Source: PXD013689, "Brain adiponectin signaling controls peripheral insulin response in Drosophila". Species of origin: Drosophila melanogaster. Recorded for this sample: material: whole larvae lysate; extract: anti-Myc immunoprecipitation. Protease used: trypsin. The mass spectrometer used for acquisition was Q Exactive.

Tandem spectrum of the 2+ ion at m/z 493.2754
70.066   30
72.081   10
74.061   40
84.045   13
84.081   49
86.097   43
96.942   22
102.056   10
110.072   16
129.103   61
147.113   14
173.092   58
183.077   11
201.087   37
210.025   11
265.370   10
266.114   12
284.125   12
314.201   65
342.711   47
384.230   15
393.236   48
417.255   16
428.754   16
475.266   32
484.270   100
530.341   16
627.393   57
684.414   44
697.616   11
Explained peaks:
mz,ion
147.11,y1 +K
417.26,y3 +NR
530.34,y4 +L
627.39,y5 +P
314.20,y5^2+
684.41,y6 +G
342.71,y6^2+
393.24,y7^2+ +T
428.75,y8^2+ +A
201.09,b2 +EA
129.10,y1-H2O
384.23,y7-H2O^2+
183.08,b2-H2O
284.13,b3-H2O
102.06,a1
173.09,a2
484.27,parent-H2O^2+
70.07,imm. P
74.06,imm. T
84.05,imm. E-H2O
84.08,imm. K-NH3
86.10,imm. L/I
ID: EATGPLNRK
Certainty: very strong
Calculated monoisotopic mass: 984.5352 Da; Explained intensity: 87%; Bond coverage: 7 of 8; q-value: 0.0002; Precursor neutral mass: 984.536 Da; Order not shown by the fragments: N7-R8